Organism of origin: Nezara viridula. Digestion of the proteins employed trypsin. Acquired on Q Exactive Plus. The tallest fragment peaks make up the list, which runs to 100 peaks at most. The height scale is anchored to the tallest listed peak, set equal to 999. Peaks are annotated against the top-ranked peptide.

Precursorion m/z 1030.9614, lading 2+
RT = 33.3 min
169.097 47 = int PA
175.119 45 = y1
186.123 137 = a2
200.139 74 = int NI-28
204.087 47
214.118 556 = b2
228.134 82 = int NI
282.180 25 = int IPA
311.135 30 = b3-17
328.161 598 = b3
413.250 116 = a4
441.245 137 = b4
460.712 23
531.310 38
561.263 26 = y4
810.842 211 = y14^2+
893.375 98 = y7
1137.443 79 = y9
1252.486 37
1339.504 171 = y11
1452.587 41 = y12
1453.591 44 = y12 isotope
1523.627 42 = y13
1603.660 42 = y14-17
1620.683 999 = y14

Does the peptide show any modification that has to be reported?
Nope.

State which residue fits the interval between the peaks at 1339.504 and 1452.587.
Delta = 113.083; match: leucine or isoleucine (L/I) (residue mass 113.084).

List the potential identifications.
NVNIPALSDEDNSMQEER
Reliability: 0.99
Other candidates: -

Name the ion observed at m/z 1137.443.
For m/z 1137.443, the assignment is y9: the last 9 residues (EDNSMQEER), charge 1+.

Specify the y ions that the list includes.
y1, y4, y7, y9, y11, y12, y13 and y14.